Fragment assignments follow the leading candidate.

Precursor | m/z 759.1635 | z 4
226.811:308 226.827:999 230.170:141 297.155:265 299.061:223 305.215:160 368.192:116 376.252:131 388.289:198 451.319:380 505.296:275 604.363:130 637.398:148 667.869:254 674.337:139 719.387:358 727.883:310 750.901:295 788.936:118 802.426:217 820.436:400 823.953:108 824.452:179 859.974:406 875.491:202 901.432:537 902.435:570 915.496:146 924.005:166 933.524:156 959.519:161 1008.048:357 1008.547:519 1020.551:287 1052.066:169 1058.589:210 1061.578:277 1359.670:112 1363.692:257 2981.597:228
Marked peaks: 901.432 (y7); 823.953 (y11²⁺); 376.252 (b1); 505.296 (b2); 604.363 (b3); 719.387 (b4); 820.436 (b5); 933.524 (b6); 1020.551 (b7); 802.426 (b5-H2O); 1058.589 (b15-NH3²⁺); 297.155 (internal PAQ); 368.192 (internal PAQA); 305.215 (intact tag); 824.452 (y11²⁺ M+1); 902.435 (y7 M+1)
Call: (+304.21)-AEVDTLSPAQAAELK(+304.21)PMPQSWR - 90%
PTMs: a TMTpro tag on the N-terminus and a TMTpro tag on K15 | Formula: C122[13C]14H219N31[15N]4O40S | Calculated monoisotopic mass: 3032.6250 Da | Precursor error: -0.0 ppm | Intensity explained: 39% | Cleavages seen: 9 of 21

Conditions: The enzyme used for digestion was trypsin. Mass spectrometer: Orbitrap Fusion Lumos.